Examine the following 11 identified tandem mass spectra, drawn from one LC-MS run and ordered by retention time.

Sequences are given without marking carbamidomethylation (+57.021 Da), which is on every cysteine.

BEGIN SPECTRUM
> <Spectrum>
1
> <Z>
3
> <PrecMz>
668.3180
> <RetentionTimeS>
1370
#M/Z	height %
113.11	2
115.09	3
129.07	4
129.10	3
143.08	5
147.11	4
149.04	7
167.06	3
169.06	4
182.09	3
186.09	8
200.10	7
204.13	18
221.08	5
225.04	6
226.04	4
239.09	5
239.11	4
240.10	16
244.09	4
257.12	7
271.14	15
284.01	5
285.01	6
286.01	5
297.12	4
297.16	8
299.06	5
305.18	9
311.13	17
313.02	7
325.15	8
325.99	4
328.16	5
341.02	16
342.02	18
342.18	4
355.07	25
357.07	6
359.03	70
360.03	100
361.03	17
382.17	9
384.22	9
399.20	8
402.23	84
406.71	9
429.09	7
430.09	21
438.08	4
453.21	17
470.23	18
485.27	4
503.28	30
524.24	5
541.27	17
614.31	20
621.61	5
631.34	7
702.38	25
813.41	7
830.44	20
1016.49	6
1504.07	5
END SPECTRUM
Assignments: a2 at 115.09, y1-H2O at 129.10, b2 at 143.08, y1 at 147.11, internal-GQ at 186.09, internal-AQ at 200.10, y2 at 204.13, internal-QQ at 257.12, b3 at 271.14, y3 at 305.18, internal-AQQ at 328.16, b4-NH3 at 382.17, y4-H2O at 384.22, b4 at 399.20, y4 at 402.23, y8-H2O(2+) at 406.71, b5-NH3 at 453.21, b5 at 470.23, y5-H2O at 485.27, y5 at 503.28, b6 at 541.27, y6-NH3 at 614.31, y6 at 631.34, y7 at 702.38, y8-NH3 at 813.41, y8 at 830.44, y10 at 1016.49
Putative peptide: AAQQAASSSGQGQ[Deamidated]QAQTPTGK (0.85) or AAQQAASSSGQ[Deamidated]GQQAQTPTGK (0.10)
The doubt is over which residue is modified.
Formula: C79H131N27O34 | Species: Homo sapiens

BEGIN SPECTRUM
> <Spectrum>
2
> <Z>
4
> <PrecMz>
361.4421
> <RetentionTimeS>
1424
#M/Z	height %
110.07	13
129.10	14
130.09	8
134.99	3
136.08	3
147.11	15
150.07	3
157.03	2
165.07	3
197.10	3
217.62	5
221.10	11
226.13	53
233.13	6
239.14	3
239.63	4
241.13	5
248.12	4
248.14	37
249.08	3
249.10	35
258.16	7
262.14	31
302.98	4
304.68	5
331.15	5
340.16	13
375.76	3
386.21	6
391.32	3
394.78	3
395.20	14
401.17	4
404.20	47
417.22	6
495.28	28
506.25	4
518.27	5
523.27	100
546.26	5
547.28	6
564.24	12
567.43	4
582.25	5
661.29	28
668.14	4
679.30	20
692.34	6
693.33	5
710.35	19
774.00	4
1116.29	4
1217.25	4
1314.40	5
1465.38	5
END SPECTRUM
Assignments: Imm-H at 110.07, y1-H2O at 129.10, y1-NH3 at 130.09, Imm-Y at 136.08, y1 at 147.11, b2-NH3 at 241.13, b2 at 258.16, y2 at 262.14, b3 at 386.21, y6-H2O(2+) at 395.20, y6(2+) at 404.20, internal-PYR at 417.22, a4 at 495.28, b4-NH3 at 506.25, b4 at 523.27, internal-PYRE at 546.26, y4 at 547.28, internal-YRED at 564.24, internal-PYRED at 661.29, y5-H2O at 692.34, y5-NH3 at 693.33, y5 at 710.35
Putative peptide: TRQHIPYREDK (0.99)
Formula: C62H99N21O19

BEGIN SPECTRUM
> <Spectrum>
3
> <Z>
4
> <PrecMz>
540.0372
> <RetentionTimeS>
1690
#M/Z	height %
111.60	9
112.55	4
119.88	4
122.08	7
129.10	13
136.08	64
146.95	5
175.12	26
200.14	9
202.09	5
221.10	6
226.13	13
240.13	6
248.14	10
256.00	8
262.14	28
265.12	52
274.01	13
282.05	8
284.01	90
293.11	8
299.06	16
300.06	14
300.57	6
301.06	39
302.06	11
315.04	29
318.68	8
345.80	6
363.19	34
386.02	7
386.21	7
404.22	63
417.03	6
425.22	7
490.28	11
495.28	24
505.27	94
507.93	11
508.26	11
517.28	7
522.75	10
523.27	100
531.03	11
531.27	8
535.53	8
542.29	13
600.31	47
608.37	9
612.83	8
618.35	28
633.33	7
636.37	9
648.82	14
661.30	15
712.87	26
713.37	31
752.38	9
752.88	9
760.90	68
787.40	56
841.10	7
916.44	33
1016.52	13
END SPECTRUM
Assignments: Imm-Y at 136.08, y1 at 175.12, b4(2+) at 262.14, b5(2+) at 318.68, b3 at 386.21, y4 at 404.22, a4 at 495.28, y5 at 505.27, b4 at 523.27, precursor-NH3(4+) at 535.53, y6 at 618.35, b5 at 636.37, b10(2+) at 648.82, internal-PYRED at 661.30, b11(2+) at 712.87, b11(2+) isotope at 713.37, y13-NH3(2+) at 752.38, y13-NH3(2+) isotope at 752.88, y13(2+) at 760.90
Putative peptide: TRQHIPYREDKNLTGTAR isolated at M+1 (0.90)
Formula: C91H150N32O29 | Species: Homo sapiens

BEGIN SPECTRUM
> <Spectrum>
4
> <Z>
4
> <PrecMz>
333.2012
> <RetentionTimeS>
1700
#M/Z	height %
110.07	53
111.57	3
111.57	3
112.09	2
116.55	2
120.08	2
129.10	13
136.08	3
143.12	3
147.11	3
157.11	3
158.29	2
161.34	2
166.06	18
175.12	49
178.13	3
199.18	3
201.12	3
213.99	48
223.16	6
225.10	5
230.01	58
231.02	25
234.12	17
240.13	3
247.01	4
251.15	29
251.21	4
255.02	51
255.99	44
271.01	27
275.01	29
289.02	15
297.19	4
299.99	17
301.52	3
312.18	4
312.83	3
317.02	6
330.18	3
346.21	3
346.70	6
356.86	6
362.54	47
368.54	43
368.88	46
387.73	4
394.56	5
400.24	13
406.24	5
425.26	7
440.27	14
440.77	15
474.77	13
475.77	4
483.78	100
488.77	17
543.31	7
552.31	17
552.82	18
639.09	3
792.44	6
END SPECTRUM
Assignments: Imm-H at 110.07, Imm-R-NH3 at 112.09, y1-H2O at 157.11, y1 at 175.12, a2 at 199.18, y2 at 312.18, y5-NH3(2+) at 346.70, y9(3+) at 368.54, y9(3+) isotope at 368.88, y10(3+) at 406.24, y3 at 425.26, y7(2+) at 440.27, y7(2+) isotope at 440.77, y8-H2O(2+) at 474.77, y8(2+) at 483.78, y9-H2O(2+) at 543.31, y9(2+) at 552.31, y9(2+) isotope at 552.82
Putative peptide: LIHSGIQRIHR (0.99)
Formula: C58H100N22O14 | Species: Homo sapiens

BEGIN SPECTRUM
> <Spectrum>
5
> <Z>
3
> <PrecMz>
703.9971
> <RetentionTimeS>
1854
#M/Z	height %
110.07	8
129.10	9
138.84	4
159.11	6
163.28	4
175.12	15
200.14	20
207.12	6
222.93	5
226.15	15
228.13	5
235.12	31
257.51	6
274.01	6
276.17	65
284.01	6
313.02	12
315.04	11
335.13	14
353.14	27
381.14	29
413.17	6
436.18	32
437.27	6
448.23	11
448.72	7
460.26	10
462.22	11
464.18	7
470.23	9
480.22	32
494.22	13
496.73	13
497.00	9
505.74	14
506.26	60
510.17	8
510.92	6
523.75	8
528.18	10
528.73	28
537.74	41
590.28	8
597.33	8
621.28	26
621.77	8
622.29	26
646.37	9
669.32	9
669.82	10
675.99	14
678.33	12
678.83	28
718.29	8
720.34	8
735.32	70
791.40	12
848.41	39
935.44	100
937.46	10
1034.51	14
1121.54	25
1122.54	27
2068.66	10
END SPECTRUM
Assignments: Imm-H at 110.07, y1 at 175.12, internal-LN-CO at 200.14, internal-PH-CO at 207.12, internal-PK at 226.15, internal-LN at 228.13, internal-PH at 235.12, y2 at 276.17, b4-H2O at 381.14, internal-PKPH at 460.26, y4 at 506.26, y5 at 621.28, internal-PKPHSV at 646.37, y12-H2O(2+) at 669.32, y12-NH3(2+) at 669.82, y12(2+) at 678.33, y6-NH3 at 718.29, y6 at 735.32, y7 at 848.41, y8 at 935.44, y9 at 1034.51, y10 at 1121.54, y10 isotope at 1122.54
Putative peptide: Q[Deamidated]DGPMPKPHSVSLNDTETR (0.95) or QDGPMPKPHSVSLNDTETR isolated at M+1 (0.05)
The 1 Da shift has two readings: isotope or deamidation.
Formula: C87H140N26O33S | Species: Homo sapiens

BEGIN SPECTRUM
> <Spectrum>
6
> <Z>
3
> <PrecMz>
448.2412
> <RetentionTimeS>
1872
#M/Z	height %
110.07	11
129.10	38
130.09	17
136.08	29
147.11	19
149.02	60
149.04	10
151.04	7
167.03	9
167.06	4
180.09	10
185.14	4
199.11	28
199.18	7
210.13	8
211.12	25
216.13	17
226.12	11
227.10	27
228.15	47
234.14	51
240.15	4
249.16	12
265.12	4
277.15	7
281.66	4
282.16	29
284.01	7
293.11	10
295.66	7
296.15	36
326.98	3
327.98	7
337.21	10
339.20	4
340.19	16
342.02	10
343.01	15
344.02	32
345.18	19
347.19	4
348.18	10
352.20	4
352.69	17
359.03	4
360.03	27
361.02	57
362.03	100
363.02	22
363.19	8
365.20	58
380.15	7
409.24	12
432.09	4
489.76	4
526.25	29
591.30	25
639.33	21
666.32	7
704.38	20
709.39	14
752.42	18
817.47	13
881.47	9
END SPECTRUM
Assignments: Imm-H at 110.07, y1-H2O at 129.10, y1-NH3 at 130.09, Imm-Y at 136.08, y1 at 147.11, internal-PQ[Deamidated]-CO at 199.11, b2-H2O at 210.13, b2-NH3 at 211.12, y2-H2O at 216.13, internal-PQ[Deamidated] at 227.10, b2 at 228.15, y2 at 234.14, internal-LY-CO at 249.16, internal-YE-CO at 265.12, internal-LY at 277.15, internal-YE at 293.11, b5(2+) at 296.15, a3 at 337.21, internal-PQ[Deamidated]L at 340.19, y3-H2O at 345.18, b3-H2O at 347.19, b3-NH3 at 348.18, b6(2+) at 352.69, y3 at 363.19, b3 at 365.20, internal-YES at 380.15, b7(2+) at 409.24, y8(2+) at 489.76, y4 at 526.25, b5 at 591.30, y5 at 639.33, b6 at 704.38, y6 at 752.42, b7 at 817.47, y7 at 881.47
Putative peptide: ARHPQ[Deamidated]LLYESK (0.99)
Formula: C60H95N17O18 | Species: Homo sapiens

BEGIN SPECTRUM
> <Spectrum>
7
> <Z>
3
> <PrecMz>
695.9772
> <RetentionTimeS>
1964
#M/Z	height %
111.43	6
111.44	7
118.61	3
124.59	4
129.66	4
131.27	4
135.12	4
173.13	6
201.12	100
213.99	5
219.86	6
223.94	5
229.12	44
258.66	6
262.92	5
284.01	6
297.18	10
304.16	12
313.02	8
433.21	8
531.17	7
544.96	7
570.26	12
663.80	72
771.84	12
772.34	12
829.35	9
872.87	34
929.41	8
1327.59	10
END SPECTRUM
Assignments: a2 at 201.12, b2 at 229.12, y2 at 304.16, y3 at 433.21, y4 at 570.26, y11(2+) at 663.80, y13(2+) at 771.84, y13(2+) isotope at 772.34, y14(2+) at 829.35, y15(2+) at 872.87, y16(2+) at 929.41
Putative peptide: N[Deamidated]LLSDSEPSGEEKEHEER (0.90)
Formula: C84H132N24O38 | Species: Homo sapiens

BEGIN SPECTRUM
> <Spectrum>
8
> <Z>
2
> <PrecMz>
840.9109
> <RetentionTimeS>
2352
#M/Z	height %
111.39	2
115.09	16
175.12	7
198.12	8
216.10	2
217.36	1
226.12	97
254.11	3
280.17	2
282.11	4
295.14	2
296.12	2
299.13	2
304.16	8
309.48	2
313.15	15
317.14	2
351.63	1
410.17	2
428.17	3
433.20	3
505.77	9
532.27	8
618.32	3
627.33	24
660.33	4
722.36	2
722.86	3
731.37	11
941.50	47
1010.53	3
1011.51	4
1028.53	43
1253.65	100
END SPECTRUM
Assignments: y1 at 175.12, internal-PQ-CO at 198.12, internal-QS at 216.10, internal-PQ at 226.12, b3-H2O at 282.11, internal-SPQ-H2O at 295.14, y2 at 304.16, internal-SPQ at 313.15, b4-H2O at 410.17, b4 at 428.17, y3 at 433.20, y9-H2O(2+) at 505.77, y4 at 532.27, y11-H2O(2+) at 618.32, y11(2+) at 627.33, y5 at 660.33, y6 at 731.37, y8 at 941.50, y9-H2O at 1010.53, y9-NH3 at 1011.51, y9 at 1028.53, y11 at 1253.65
Putative peptide: DSPQPQSPLAQVQ[Deamidated]ER (0.99)
Formula: C70H113N21O27 | Species: Homo sapiens

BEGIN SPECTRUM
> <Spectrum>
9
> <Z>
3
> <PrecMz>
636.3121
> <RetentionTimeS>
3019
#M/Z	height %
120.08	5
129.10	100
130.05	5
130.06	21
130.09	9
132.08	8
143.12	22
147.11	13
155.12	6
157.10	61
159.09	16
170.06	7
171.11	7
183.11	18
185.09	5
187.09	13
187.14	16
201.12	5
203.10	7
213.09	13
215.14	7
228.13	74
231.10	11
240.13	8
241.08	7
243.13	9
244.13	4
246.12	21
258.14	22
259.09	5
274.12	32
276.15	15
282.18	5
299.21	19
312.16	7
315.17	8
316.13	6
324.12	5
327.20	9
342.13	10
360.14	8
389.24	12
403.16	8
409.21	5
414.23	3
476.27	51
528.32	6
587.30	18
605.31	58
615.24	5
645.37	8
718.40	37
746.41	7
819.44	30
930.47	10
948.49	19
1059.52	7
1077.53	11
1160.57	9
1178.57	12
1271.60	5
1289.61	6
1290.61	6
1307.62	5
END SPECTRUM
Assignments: a2 at 129.10, y1-NH3 at 130.09, internal-VA-CO at 143.12, y1 at 147.11, b2 at 157.10, Imm-W at 159.09, internal-VA at 171.11, internal-SL-H2O at 183.11, internal-TL-CO at 187.14, internal-SL at 201.12, internal-ET-CO at 203.10, internal-ET-H2O at 213.09, internal-TL at 215.14, b3 at 228.13, internal-ET at 231.10, internal-EE-H2O at 241.08, internal-LE at 243.13, internal-SW-CO at 246.12, y2-H2O at 258.14, internal-EE at 259.09, internal-SW at 274.12, y2 at 276.15, a4 at 299.21, internal-WE at 316.13, b4 at 327.20, internal-ETE-H2O at 342.13, internal-ETE at 360.14, y3 at 389.24, internal-SWE at 403.16, b5 at 414.23, y4 at 476.27, y5-H2O at 587.30, y5 at 605.31, y6 at 718.40, y7 at 819.44, y8-H2O at 930.47, y8 at 948.49, y9-H2O at 1059.52, y9 at 1077.53, y10-H2O at 1160.57, y11-H2O at 1289.61, y11-H2O isotope at 1290.61, y11 at 1307.62
Putative peptide: GVAVSWETEETLESLEK (0.99)
Formula: C83H131N19O32 | Species: Homo sapiens

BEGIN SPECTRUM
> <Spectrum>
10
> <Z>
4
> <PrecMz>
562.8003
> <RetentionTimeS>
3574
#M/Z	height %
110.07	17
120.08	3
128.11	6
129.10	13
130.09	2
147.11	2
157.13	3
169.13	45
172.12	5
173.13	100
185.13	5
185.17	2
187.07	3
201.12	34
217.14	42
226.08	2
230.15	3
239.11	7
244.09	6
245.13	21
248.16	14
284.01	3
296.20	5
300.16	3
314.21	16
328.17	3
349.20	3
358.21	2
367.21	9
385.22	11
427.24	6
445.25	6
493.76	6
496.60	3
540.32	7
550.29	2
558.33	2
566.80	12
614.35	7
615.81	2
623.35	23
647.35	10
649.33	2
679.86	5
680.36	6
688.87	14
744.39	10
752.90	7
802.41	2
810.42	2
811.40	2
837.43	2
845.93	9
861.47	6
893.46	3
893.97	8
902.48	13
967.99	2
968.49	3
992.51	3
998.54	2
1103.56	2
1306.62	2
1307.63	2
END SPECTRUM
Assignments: Imm-H at 110.07, y1-H2O at 129.10, y1-NH3 at 130.09, y1 at 147.11, internal-LA-CO at 157.13, a2 at 173.13, internal-LA at 185.13, internal-AD at 187.07, b2 at 201.12, internal-LM-CO at 217.14, y2-H2O at 230.15, internal-HT at 239.11, internal-DQ at 244.09, internal-LM at 245.13, y2 at 248.16, b3-H2O at 296.20, internal-LAD at 300.16, b3 at 314.21, y8(3+) at 349.20, y3-H2O at 367.21, y3 at 385.22, b4-H2O at 427.24, b4 at 445.25, b5-H2O at 540.32, b5 at 558.33, y9(2+) at 566.80, y10-H2O(2+) at 614.35, y10(2+) at 623.35, y5 at 647.35, b12(2+) at 680.36, y11(2+) at 688.87, b7 at 744.39, y12(2+) at 752.90, y13(2+) at 810.42, y14-NH3(2+) at 837.43, y14(2+) at 845.93, y15-H2O(2+) at 893.46, y15-NH3(2+) at 893.97, y15(2+) at 902.48, y16(2+) at 967.99, y16(2+) isotope at 968.49, b17-NH3(2+) at 992.51
Putative peptide: TVLMLADQMISRIEYVHTK (0.99)
Formula: C99H166N26O29S2

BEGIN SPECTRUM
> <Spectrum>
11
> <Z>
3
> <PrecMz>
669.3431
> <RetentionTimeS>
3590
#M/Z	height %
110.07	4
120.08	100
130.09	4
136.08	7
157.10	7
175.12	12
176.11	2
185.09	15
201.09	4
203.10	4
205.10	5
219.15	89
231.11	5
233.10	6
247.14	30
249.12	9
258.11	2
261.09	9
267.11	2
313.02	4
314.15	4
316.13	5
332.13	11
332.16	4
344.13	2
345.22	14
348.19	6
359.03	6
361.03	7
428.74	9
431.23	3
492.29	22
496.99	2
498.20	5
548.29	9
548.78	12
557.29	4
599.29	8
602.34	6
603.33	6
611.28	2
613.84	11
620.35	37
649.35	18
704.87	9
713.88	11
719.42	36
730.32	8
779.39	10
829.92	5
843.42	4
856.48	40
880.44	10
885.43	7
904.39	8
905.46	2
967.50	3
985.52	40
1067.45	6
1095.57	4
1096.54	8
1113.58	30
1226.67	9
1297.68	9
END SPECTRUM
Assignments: Imm-H at 110.07, Imm-F at 120.08, y1 at 175.12, internal-TT-H2O at 185.09, internal-EA at 201.09, internal-TT at 203.10, internal-TM-CO at 205.10, a2 at 219.15, internal-FT-H2O at 231.11, internal-TM at 233.10, b2 at 247.14, internal-FT at 249.12, internal-QE at 258.11, internal-ME at 261.09, internal-EH at 267.11, internal-MEA at 332.13, y3 at 345.22, b3 at 348.19, y7(2+) at 428.74, b4-H2O at 431.23, y4 at 492.29, y9-H2O(2+) at 548.29, y9-NH3(2+) at 548.78, y9(2+) at 557.29, y5-NH3 at 603.33, y10(2+) at 613.84, y5 at 620.35, y11(2+) at 649.35, y12-H2O(2+) at 704.87, y12(2+) at 713.88, y6 at 719.42, y13(2+) at 779.39, y14(2+) at 829.92, y7 at 856.48, y15(2+) at 880.44, y8-H2O at 967.50, y8 at 985.52, y9-H2O at 1095.57, y9-NH3 at 1096.54, y9 at 1113.58, y10 at 1226.67, y11 at 1297.68
Putative peptide: VFTTMEALQEHVQFGIR (0.99)
Formula: C90H140N24O26S | Species: Homo sapiens

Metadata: This one is from Homo sapiens. Digested with trypsin. Fragmentation by HCD.